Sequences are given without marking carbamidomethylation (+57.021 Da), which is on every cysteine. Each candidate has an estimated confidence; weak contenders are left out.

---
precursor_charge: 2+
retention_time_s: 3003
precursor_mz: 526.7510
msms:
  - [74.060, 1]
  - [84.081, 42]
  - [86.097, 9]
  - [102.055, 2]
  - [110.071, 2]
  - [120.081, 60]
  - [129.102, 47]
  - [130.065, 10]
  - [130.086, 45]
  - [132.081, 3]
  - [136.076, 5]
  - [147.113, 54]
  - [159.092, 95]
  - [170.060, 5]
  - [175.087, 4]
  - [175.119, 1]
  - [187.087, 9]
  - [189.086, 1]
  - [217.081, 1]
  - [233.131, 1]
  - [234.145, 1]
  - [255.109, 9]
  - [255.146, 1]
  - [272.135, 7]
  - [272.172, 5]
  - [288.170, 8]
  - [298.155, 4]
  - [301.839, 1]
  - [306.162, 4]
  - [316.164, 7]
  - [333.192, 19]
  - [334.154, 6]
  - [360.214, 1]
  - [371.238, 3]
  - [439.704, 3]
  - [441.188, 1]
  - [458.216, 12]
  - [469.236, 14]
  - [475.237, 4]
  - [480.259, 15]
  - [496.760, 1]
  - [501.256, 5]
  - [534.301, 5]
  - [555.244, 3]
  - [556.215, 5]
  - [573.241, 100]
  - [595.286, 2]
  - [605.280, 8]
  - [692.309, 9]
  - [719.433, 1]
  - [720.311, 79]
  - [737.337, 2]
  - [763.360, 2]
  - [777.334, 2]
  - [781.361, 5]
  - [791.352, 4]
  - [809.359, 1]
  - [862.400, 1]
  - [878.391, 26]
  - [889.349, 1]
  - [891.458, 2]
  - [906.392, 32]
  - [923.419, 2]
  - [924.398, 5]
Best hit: DRWDFWK (high)
Formula: C51H65N13O12; Monoisotopic mass: 1051.4876 Da; Precursor error: -0.1 ppm; Share of listed intensity explained: 84%; Cleavages seen: 6 of 6; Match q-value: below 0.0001; Protein's organism: Sordaria macrospora
Ion assignments:
* 573.241 = b4
* 159.092 = W immonium
* 720.311 = b5
* 120.081 = F immonium
* 147.113 = y1
* 129.102 = y1-H2O
* 130.086 = y1-NH3
* 84.081 = K-NH3 immonium
* 906.392 = b6
* 878.391 = a6
* 333.192 = y2
* 480.259 = y3
* 469.236 = y6++
* 458.216 = b3
* 255.109 = b2-NH3
* 605.280 = int(RWDF)
* 316.164 = y2-NH3
* 272.135 = b2
* 334.154 = int(FW)
* 781.361 = y5
* 556.215 = b4-NH3
* 306.162 = int(FW-CO)
* 763.360 = y5-H2O
* 595.286 = y4
* 441.188 = b3-NH3

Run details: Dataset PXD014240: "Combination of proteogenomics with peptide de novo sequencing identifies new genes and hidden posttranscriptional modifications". Source organism: Sordaria macrospora. Recorded for this sample: strain: R19027 (wild type); genotype: wild type; genome: PRJNA391581; material: mycelium; time: 7 days; medium: BMM liquid medium; method: trypsin digestion, pH 8. Proteins were proteolysed with trypsin.